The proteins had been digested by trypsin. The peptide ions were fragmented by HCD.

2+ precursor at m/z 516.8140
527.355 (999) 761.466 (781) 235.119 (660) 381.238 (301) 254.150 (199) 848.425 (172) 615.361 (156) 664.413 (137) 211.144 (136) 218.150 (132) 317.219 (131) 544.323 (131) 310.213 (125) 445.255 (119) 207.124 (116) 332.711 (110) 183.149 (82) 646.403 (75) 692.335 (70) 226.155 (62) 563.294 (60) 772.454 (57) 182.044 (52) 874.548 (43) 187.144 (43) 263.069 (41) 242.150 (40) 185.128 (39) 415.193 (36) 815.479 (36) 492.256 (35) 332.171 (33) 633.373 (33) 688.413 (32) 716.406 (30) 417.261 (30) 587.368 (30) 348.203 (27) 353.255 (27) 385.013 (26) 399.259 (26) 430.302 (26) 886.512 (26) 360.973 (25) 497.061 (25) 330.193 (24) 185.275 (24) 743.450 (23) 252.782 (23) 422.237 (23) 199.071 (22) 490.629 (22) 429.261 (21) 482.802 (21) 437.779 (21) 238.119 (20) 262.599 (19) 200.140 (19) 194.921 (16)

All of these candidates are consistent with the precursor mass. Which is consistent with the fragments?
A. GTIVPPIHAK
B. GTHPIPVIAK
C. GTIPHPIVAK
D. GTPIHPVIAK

Option: C; peptide: GTIPHPIVAK. Matched b and y ions: 7 for A, 7 for B, 13 for C and 9 for D.

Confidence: almost certain, 99%
Marked peaks:
527.355: y5
761.466: y7
235.119: PH internal
381.238: y7^2+
254.150: b3-H2O
615.361: PHPIVA internal
664.413: y6
211.144: IP internal
218.150: y2
317.219: y3
544.323: PHPIV internal
310.213: PIV internal
445.255: IPHP internal
207.124: PH-CO internal
332.711: y6^2+
183.149: IP-CO internal
874.548: y8
815.479: b8
332.171: PHP internal
688.413: a7
716.406: b7
348.203: IPH internal
430.302: y4
886.512: b9
429.261: y8-NH3^2+
437.779: y8^2+
200.140: y2-H2O